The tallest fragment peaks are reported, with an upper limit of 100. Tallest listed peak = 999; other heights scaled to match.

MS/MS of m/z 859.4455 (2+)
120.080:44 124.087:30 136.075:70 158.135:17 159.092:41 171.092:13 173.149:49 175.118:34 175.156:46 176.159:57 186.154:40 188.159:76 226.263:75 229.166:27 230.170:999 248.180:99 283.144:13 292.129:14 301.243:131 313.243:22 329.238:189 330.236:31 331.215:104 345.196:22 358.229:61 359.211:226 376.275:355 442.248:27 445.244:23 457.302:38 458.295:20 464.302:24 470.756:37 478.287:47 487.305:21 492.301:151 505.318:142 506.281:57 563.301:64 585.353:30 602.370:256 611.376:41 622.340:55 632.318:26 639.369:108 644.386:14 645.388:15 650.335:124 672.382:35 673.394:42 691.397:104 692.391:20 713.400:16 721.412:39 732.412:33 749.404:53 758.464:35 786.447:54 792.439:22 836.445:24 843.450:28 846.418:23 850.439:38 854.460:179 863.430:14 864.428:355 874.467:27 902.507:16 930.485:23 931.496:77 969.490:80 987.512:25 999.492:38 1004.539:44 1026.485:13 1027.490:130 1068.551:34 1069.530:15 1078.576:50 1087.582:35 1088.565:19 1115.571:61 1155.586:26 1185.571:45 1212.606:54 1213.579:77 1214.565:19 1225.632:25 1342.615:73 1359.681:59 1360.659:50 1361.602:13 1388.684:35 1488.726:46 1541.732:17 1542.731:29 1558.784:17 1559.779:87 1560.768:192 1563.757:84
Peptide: [TMT6plex]-EFGSVDYWEK[TMT6plex], very strong, 99%
Mods: a TMT 6/10/11-plex tag on the N-terminus and a TMT 6/10/11-plex tag on K10
Elemental formula: C75[13C]8H118N14[15N]2O23
Monoisotopic mass: 1716.8765 Da
Precursor mass error: -0.0 ppm
Share of listed intensity explained: 56%
Bonds covered: 9 of 9
Protein: eEF1A lysine and N-terminal methyltransferase (METTL13, Q8N6R0)
Annotated peaks: 376.28: y1+; 505.32: y2+; 691.40: y3+; 854.46: y4+; 969.49: y5+; 1068.55: y6+; 1155.59: y7+; 1212.61: y8+; 1359.68: y9+; 359.21: b1+; 506.28: b2+; 563.30: b3+; 650.34: b4+; 749.40: b5+; 864.43: b6+; 1027.49: b7+; 1213.58: b8+; 1342.62: b9+; 487.31: y2-H2O+; 673.39: y3-H2O+; 836.45: y4-H2O+; 632.32: b4-H2O+; 846.42: b6-H2O+; 331.22: a1+; 478.29: a2+; 622.34: a4+; 721.41: a5+; 999.49: a7+; 1185.57: a8+; 850.44: parent-H2O++; 292.13: int. FGS; 120.08: immonium F; 136.08: immonium Y; 159.09: immonium W; 230.17: tag ion

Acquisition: The specimen is from Homo sapiens. The sample: strain: SaOS-2; material: osteosarcoma cells; tmt mix: MST4 overexpression and empty vector control, three replicates each. Protein digestion was performed with trypsin. Fragmentation by HCD; spectra measured on Orbitrap Fusion.